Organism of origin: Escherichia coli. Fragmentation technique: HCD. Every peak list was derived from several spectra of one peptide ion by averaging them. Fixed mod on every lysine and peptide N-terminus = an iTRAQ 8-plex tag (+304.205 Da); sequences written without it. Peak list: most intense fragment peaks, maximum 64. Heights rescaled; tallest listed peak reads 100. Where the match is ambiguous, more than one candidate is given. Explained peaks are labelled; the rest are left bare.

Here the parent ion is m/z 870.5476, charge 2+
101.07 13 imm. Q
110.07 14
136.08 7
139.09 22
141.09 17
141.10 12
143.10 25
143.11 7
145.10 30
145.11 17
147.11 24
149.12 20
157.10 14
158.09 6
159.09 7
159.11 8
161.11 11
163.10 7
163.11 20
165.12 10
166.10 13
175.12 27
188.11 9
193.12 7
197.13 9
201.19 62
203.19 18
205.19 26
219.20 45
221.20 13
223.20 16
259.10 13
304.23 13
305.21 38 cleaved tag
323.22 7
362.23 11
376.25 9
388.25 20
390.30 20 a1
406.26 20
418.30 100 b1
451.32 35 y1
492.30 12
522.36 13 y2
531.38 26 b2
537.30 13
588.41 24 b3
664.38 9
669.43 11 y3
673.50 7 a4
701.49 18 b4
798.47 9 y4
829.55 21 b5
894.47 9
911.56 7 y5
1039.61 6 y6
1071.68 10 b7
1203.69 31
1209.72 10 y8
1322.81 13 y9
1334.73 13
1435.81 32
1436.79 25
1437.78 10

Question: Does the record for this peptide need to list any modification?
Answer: Nope.

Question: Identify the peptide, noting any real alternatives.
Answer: IIGIQIEFAK [99%]

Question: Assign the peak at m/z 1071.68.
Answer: m/z 1071.68, ion b7, the first 7 residues (IIGIQIE), charge 1+.

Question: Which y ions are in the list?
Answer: y1, y2, y3, y4, y5, y6, y8 and y9.

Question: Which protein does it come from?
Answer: Large ribosomal subunit protein uL15 (rplO, P02413), residues 100 to 109.